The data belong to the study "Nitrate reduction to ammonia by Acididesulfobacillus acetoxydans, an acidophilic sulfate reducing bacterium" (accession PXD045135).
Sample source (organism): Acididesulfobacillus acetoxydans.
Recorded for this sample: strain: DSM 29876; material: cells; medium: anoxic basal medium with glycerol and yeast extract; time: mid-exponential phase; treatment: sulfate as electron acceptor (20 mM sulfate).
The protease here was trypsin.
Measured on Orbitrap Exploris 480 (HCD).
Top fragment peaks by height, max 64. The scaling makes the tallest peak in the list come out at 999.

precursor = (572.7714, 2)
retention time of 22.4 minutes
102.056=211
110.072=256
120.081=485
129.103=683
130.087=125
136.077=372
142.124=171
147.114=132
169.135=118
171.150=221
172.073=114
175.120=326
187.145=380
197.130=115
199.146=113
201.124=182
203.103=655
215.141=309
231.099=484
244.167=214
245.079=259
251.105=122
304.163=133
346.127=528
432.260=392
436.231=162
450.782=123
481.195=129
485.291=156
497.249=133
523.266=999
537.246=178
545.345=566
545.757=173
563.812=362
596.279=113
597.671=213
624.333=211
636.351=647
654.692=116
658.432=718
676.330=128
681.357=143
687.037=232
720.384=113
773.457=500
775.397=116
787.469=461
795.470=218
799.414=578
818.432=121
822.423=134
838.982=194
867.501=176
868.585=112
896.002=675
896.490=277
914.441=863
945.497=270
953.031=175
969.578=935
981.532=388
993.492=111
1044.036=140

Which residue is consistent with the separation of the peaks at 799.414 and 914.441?
Taking the difference yields 115.027, in agreement with aspartate (D), residue mass 115.027.

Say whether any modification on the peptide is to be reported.
None to report.

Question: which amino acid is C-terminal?
Glycine (G)

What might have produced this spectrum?
TEDYISGRFG
Match confidence: 0.99
Other candidates: n/a

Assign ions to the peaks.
{"imm(E)": 102.056, "imm(F)": 120.081, "imm(Y)": 136.077, "a_2": 203.103, "b_2": 231.099, "b_3": 346.127, "y_4": 436.231, "y_5": 523.266, "y_6": 636.351, "y_7": 799.414, "y_8": 914.441}
Apparently also in the isolation window: ITNGNGGSHVRIDPVDILKER (4+), giving y_1 175.120, b_2 215.141, y_2 304.163, y_3 432.260, y_4 545.345, y_5 658.432, y_6 773.457, y_8 969.578